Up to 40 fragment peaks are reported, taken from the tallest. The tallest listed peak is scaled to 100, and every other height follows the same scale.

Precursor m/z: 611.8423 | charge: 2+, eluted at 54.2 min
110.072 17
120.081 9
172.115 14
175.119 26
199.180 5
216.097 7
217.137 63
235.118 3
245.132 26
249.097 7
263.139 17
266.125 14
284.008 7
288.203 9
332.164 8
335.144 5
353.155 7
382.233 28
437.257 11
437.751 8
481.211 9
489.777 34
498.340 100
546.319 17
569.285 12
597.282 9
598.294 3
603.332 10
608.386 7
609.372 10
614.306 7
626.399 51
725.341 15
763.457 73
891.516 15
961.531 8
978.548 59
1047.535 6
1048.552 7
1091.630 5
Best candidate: MLSQHQPIIR
Confidence: near certain, 99%
Lower-ranked matches: none in contention
Modifications: none | Molecular formula: C53H91N17O14S | Monoisotopic mass: 1221.6652 Da | Error: +4.0 ppm | Cleavages seen: 8 of 9 | From protein: Fanconi anemia group M protein (FANCM, Q8IYD8) | Residues: 495-504 | Species: Homo sapiens | Stretches of unproven order: P7-I8
Matched peaks: {"498.340": "y4", "763.457": "y6", "217.137": "a2", "978.548": "y8", "626.399": "y5", "489.777": "y8++", "382.233": "y6++", "245.132": "b2", "175.119": "y1", "110.072": "imm H", "546.319": "y9++", "891.516": "y7", "725.341": "b6", "266.125": "internal QH", "569.285": "a5", "603.332": "precursor-NH3++", "609.372": "y5-NH3", "597.282": "b5", "288.203": "y2", "437.751": "y7-NH3++", "332.164": "b3", "1048.552": "b9", "216.097": "internal SQ", "353.155": "internal SQH", "335.144": "internal SQH-H2O", "1091.630": "y9"}

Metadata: The sample was obtained from Homo sapiens. Tandem mass spectra were obtained by HCD.